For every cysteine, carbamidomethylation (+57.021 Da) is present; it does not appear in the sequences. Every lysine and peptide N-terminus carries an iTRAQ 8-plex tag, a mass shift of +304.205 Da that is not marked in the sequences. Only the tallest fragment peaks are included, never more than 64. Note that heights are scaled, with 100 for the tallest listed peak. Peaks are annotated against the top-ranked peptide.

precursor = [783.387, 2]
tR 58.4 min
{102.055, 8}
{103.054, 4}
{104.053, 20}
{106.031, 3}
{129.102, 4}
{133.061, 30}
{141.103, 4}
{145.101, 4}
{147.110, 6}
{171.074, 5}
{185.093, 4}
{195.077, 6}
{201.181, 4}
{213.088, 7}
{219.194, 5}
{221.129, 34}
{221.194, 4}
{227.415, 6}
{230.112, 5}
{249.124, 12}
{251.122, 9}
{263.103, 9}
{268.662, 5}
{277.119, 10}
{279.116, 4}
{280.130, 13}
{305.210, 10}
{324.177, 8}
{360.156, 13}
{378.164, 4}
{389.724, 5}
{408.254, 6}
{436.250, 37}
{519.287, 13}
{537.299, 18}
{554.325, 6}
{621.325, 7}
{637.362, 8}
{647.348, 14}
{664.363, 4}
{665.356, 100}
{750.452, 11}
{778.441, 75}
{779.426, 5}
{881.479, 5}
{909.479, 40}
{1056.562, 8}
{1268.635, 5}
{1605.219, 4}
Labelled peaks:
m/z 102.06: E immonium
m/z 104.05: M immonium
m/z 133.06: y1
m/z 221.13: int TF-CO
m/z 230.11: int TQ
m/z 249.12: int TF
m/z 251.12: int MF-CO
m/z 263.10: y2-NH3
m/z 277.12: int FE
m/z 279.12: int MF
m/z 280.13: y2
m/z 305.21: whole tag
m/z 360.16: int FET-H2O
m/z 378.16: int FET
m/z 408.25: a1
m/z 436.25: b1
m/z 519.29: b2-H2O
m/z 537.30: b2
m/z 637.36: a3
m/z 647.35: b3-H2O
m/z 665.36: b3
m/z 778.44: b4
m/z 909.48: b5
m/z 1056.56: b6
m/z 1268.64: b8-H2O
Top hit: MTQIMFETFN
Confidence: 99%
Molecular formula: C63[13C]7H108N15[15N]O20S2
Monoisotopic mass: 1564.7572 Da
Matched intensity: 80%
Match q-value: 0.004
Precursor neutral mass: 1564.759 Da
Peptide ends: one end was not made by the enzyme

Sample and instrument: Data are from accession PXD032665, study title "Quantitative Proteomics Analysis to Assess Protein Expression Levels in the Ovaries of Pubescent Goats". The biological material was derived from Capra hircus. The sample: strain: Anhui white goat; material: ovary; itraq mix: prepubertal and pubertal ovaries. The protease here was trypsin. MS/MS acquired on Q Exactive HF.